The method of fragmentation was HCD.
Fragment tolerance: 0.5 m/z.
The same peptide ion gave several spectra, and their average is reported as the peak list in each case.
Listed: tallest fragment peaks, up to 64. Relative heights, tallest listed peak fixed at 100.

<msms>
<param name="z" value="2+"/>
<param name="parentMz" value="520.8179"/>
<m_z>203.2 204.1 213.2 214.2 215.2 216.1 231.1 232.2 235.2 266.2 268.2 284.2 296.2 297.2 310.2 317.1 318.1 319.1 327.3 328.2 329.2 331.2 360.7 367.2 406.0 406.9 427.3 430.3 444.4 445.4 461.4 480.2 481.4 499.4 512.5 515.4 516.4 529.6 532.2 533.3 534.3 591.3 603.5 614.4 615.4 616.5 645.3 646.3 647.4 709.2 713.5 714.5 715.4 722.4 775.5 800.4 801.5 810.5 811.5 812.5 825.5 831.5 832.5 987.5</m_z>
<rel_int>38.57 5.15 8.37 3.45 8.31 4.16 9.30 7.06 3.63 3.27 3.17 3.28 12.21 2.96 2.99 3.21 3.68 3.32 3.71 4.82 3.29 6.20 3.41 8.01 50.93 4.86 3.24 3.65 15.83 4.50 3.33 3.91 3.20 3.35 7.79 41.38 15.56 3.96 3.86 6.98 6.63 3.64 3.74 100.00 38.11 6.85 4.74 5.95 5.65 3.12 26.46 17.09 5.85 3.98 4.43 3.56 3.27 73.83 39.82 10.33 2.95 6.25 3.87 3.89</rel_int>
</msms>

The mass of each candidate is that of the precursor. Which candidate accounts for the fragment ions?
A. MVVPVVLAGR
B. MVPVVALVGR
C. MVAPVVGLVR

B. The counts of b and y ions that match are 7 for A, 11 for B and 4 for C.

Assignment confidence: very strong, 99%
Peaks accounted for:
a2: 203.2
b2-H2O: 213.2
y2-NH3: 215.2
b2: 231.1
y2: 232.2
b3-H2O: 310.2
b3: 328.2
y3: 331.2
y8(2+): 406.0
y4: 444.4
y4 M+1: 445.4
y5: 515.4
y5 M+1: 516.4
y6: 614.4
y6 M+1: 615.4
y7: 713.5
y8: 810.5
y8 M+1: 811.5